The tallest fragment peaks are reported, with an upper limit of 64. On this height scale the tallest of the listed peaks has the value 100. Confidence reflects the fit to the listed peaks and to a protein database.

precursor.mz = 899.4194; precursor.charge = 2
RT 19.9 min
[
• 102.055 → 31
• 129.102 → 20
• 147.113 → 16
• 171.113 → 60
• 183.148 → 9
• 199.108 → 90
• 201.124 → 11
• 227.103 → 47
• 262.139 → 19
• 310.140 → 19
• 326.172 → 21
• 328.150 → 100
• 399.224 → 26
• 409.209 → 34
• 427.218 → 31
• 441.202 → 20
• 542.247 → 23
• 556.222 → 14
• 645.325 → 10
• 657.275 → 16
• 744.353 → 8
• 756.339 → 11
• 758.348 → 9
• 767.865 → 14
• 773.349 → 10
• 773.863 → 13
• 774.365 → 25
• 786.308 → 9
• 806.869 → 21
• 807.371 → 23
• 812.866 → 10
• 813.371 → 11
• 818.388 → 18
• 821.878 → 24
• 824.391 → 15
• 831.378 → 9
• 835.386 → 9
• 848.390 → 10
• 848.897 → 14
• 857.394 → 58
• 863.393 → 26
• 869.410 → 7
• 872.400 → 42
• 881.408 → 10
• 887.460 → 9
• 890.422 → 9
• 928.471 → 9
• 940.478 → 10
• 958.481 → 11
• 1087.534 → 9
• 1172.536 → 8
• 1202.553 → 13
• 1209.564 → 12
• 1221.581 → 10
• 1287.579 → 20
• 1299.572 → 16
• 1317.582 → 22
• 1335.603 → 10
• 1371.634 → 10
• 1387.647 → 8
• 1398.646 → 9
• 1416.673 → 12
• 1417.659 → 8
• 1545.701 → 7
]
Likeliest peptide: TPEVDDEALEK[Hex]FDK
Reliability: 85%
Not ruled out: anything else (prob. 15%)
Mods: a hexose on K11; Formula: C77H120N16O33; Calculated mass: 1796.8204 Da; Share of listed intensity explained: 44%; From protein: Beta-lactoglobulin (LGB, P02754); Residues: 141-154; Taxon: Bos taurus; Precursor neutral mass: 1796.824 Da; Order not shown by the fragments: A8-K11
Explained peaks:
| m/z | ion |
|---|---|
| 102.055 | immonium E |
| 129.102 | y1-H2O |
| 147.113 | y1 |
| 171.113 | a2 |
| 199.108 | b2 |
| 262.139 | y2 |
| 310.140 | b3-H2O |
| 326.172 | internal PEV |
| 328.150 | b3 |
| 399.224 | a4 |
| 409.209 | y3 |
| 427.218 | b4 |
| 542.247 | b5 |
| 556.222 | internal PEVDD |
| 657.275 | b6 |
| 786.308 | b7 |
| 848.897 | y13++ |
| 890.422 | p-H2O++ |

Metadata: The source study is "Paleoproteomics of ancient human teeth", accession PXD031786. This one is from Homo sapiens. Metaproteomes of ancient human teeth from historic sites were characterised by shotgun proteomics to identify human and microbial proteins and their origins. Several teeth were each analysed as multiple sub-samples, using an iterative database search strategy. Experimental condition: material: ancient tooth. Proteolysis was carried out with trypsin. The instrument used was Orbitrap Exploris 480.